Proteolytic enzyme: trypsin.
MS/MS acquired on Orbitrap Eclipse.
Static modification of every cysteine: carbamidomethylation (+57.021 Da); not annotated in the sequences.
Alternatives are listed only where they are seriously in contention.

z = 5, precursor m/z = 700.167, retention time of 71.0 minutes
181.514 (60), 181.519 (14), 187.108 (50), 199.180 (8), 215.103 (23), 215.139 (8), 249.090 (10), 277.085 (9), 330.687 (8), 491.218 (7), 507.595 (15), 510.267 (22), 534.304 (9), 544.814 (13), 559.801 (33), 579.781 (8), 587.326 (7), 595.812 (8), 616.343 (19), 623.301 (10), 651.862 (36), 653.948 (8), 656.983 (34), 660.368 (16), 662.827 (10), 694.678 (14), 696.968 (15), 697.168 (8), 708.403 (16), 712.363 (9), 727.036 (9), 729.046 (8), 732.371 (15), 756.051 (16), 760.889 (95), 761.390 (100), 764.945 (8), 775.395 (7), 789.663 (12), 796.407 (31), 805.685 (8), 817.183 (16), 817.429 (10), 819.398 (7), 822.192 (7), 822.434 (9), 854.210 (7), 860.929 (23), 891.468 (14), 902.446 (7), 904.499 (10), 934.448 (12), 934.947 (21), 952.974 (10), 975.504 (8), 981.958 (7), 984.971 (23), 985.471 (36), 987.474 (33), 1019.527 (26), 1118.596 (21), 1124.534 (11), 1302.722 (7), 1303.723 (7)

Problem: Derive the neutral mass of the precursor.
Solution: 3495.799 Da, from (m/z − 1.00728) × 5.

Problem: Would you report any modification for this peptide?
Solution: Yes, it has oxidation on M16.

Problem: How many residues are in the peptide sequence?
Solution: 31 residues.

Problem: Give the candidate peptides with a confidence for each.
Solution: DVIQNHLAQVLALLTM(ox)EAPVSLHPDDIRDEK (high, 99%)

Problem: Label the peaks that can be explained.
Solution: a2+ at 187.108; b2+ at 215.103; internal LT at 215.139; internal TM(ox) at 249.090; internal M(ox)E at 277.085; y5++ at 330.687; internal LTM(ox)E at 491.218; y13+++ at 507.595; b9++ at 510.267; internal PVSLH at 534.304; b10++ at 559.801; b11++ at 616.343; y16+++ at 623.301; b12++ at 651.862; y17+++ at 656.983; y5+ at 660.368; y11++ at 662.827; y18+++ at 694.678; b13++ at 708.403; y12++ at 712.363; y19+++ at 732.371; y20+++ at 756.051; y13++ at 760.889; y13++ isotope at 761.390; b14++ at 764.945; y6+ at 775.395; y14++ at 796.407; y15++ at 860.929; b8+ at 891.468; y16-CH4SO++ at 902.446; y16++ at 934.448; y16++ isotope at 934.947; y17-CH4SO++ at 952.974; y17++ at 984.971; y17++ isotope at 985.471; y8+ at 987.474; b9+ at 1019.527; b10+ at 1118.596; y9+ at 1124.534; b12+ at 1302.722; b12+ isotope at 1303.723

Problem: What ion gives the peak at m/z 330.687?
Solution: m/z 330.687 is labelled y5++, which refers to the last 5 residues (IRDEK), charge 2+.

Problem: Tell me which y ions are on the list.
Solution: y5, y6, y8, y9, y11, y12, y13, y14, y15, y16, y17, y18, y19 and y20.

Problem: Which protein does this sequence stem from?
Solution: glucose-6-phosphate dehydrogenase (NADP(+)) (CHLRE_17g725550v5, A0A2K3CQK6), residues 210 to 240.